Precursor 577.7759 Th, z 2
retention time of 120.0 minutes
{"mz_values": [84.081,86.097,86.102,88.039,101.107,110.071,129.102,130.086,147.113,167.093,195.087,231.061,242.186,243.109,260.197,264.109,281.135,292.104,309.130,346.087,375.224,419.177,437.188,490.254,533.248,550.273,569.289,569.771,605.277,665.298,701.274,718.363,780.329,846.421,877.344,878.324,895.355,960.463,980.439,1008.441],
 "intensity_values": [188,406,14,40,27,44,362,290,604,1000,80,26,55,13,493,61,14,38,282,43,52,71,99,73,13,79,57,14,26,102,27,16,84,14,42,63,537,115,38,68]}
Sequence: [+57.0215]-HNQLDDDIK
Reliability: 0.65
Close rivals: H[+57.0215]NQLDDDIK [0.20]
Too few site-determining ions to place the modification firmly.
Measured neutral mass: 1153.537 Da
Explained peaks under the best match: [(147.113, "y1"), (260.197, "y2"), (375.224, "y3"), (490.254, "y4"), (605.277, "y5"), (718.363, "y6"), (846.421, "y7"), (960.463, "y8"), (195.087, "b1"), (309.130, "b2"), (437.188, "b3"), (550.273, "b4"), (665.298, "b5"), (780.329, "b6"), (895.355, "b7"), (1008.441, "b8"), (129.102, "y1-H2O"), (130.086, "y1-NH3"), (242.186, "y2-H2O"), (292.104, "b2-NH3"), (419.177, "b3-H2O"), (533.248, "b4-NH3"), (877.344, "b7-H2O"), (878.324, "b7-NH3"), (167.093, "a1"), (281.135, "a2"), (980.439, "a8"), (231.061, "internal DD"), (243.109, "internal NQ"), (346.087, "internal DDD"), (84.081, "imm K-NH3"), (86.097, "imm L/I"), (88.039, "imm D"), (101.107, "imm K"), (110.071, "imm H")]

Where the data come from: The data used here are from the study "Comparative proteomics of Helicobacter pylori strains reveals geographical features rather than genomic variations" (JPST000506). The sample: organism: Helicobacter pylori. Proteolysis: trypsin.